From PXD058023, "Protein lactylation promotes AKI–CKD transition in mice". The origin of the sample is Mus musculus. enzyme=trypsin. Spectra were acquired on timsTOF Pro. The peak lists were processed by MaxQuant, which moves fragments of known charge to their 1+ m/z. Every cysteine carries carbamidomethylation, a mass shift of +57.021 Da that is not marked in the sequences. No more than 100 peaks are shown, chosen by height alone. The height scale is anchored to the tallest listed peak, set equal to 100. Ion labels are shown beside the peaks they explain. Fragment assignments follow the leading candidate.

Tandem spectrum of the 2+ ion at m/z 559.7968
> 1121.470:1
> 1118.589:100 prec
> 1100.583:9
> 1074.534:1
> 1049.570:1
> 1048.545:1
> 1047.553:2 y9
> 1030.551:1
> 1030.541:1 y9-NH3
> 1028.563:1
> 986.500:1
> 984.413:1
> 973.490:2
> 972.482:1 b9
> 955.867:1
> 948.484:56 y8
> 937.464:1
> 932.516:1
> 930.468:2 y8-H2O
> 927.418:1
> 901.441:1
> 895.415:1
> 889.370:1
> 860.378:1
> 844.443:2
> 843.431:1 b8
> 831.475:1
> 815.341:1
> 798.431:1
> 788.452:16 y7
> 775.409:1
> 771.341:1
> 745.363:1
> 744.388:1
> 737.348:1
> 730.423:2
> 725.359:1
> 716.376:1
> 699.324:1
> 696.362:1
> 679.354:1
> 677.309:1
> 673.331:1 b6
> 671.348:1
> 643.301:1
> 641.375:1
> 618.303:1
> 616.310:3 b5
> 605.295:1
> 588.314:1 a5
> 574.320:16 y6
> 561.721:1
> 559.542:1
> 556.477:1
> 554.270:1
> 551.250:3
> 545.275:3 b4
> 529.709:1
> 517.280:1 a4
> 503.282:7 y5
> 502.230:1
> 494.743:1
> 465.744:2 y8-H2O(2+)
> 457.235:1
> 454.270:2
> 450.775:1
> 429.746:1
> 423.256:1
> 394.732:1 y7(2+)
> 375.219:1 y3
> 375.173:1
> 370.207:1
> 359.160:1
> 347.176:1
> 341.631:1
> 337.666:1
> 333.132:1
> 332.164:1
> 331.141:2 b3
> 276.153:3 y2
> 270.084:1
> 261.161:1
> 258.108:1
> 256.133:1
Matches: {"AVCK(hib)AGAVEK": "90%"}
Molecular formula: C47H83N13O16S | Error: -1.0 ppm | Bonds covered: 9 of 9 | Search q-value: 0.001 | Observed mass: 1117.579 Da | Termini: one end was not made by the enzyme | Stretches of unproven order: none